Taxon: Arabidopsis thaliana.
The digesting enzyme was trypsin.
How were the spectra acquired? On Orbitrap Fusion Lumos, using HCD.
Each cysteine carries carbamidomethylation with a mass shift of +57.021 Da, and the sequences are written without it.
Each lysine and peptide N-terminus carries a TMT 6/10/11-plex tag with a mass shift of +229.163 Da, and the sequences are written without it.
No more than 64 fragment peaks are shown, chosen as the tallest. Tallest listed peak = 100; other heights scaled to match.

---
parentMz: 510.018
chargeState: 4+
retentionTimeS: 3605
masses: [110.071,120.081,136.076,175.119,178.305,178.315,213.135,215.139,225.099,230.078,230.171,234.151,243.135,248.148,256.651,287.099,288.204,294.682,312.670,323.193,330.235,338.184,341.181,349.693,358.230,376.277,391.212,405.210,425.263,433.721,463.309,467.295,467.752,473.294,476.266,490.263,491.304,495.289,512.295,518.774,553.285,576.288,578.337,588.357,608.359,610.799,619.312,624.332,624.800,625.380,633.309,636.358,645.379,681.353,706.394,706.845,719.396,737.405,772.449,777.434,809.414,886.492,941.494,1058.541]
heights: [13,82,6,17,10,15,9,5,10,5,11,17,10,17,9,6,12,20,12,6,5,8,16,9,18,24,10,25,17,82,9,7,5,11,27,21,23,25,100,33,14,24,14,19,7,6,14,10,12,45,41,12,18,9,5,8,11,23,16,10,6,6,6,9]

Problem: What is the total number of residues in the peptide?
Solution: It has 17 residues.

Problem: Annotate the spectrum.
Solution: y1 +R 175.119 | y2 +I 288.204 | y3 +H 425.263 | y3++ 213.135 | y4 +S 512.295 | y4++ 256.651 | y5 +L 625.380 | y6 +F 772.449 | y7 +N 886.492 | y9 +GN[+0.9840] 1058.541 | y10+++ +L 391.212 | b2 +GA 358.230 | b3 +H 495.289 | b3++ 248.148 | b4 +E 624.332 | b4++ 312.670 | b5 +G 681.353 | b5++ 341.181 | b6 +Q 809.414 | b6++ 405.210 | b7++ +G 433.721 | b8++ +L 490.263 | b9++ +G 518.774 | b10++ +N[+0.9840] 576.288 | b11++ +N 633.309 | b12++ +F 706.845 | y5-NH3 608.359 | b11-NH3++ 624.800 | a2 330.235 | a3 467.295 | int. SH 225.099 | int. N[+0.9840]N 230.078 | int. GN[+0.9840]N 287.099 | int. LSH 338.184 | immonium H 110.071 | immonium F 120.081 | intact tag 230.171

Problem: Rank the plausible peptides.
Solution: GAHEGQGLGN[+0.9840]NFLSHIR - 0.95

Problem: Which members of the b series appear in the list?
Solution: b2, b3, b4, b5, b6, b7, b8, b9, b10, b11 and b12.

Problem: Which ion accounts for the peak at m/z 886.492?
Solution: For m/z 886.492, the assignment is y7: the last 7 residues (NFLSHIR), charge 1+.

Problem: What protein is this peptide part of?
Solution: Obg-like ATPase 1 (YchF1, Q9SA73), residues 101 to 117.

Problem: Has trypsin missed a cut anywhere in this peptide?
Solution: None were missed.